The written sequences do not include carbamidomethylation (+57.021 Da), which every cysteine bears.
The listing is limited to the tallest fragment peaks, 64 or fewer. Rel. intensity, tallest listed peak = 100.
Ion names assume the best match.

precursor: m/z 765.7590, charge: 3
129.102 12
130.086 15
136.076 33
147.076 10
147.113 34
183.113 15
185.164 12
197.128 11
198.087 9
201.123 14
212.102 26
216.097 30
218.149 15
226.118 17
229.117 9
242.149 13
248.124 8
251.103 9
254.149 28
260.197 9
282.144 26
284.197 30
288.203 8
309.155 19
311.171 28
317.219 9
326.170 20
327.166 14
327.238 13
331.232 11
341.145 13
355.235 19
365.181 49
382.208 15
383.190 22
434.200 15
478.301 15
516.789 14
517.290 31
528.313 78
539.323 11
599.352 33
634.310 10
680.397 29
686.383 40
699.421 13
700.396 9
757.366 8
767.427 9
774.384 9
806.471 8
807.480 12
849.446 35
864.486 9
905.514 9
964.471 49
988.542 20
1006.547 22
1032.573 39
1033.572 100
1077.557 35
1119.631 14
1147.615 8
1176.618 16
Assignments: 147.113 [y(1)], 218.149 [y(2)], 317.219 [y(3)], 528.313 [y(5)], 599.352 [y(6)], 686.383 [y(7)], 849.446 [y(8)], 964.471 [y(9)], 1077.557 [y(10)], 1176.618 [y(11)], 284.197 [b(3)], 355.235 [b(4)], 680.397 [b(7)], 905.514 [b(9)], 1006.547 [b(10)], 1119.631 [b(11)], 129.102 [y(1)-H2O], 130.086 [y(1)-NH3], 201.123 [y(2)-NH3], 988.542 [b(10)-H2O], 327.238 [a(4)], 197.128 [internal PV], 212.102 [internal PN], 226.118 [internal PQ], 229.117 [internal VE], 242.149 [internal GIA], 251.103 [internal YS], 309.155 [internal PQT-H2O], 311.171 [internal PNV], 326.170 [internal PVE], 327.166 [internal PQT], 382.208 [internal APNV], 136.076 [immonium Y]
Sequences that fit:
1) LGIAPVEPQTIVIDYSAPNVAK, probability 99%
Mods: none; Molecular formula: C105H171N25O32; Monoisotopic mass: 2294.2522 Da; Bond coverage: 15 of 21; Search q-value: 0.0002; Measured neutral mass: 2294.255 Da; Residues whose order the peaks leave open: L1-I3, P5-E7, P8-Q9, P18-N19

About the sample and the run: Protein cleavage by trypsin. Setup: Q Exactive, HCD.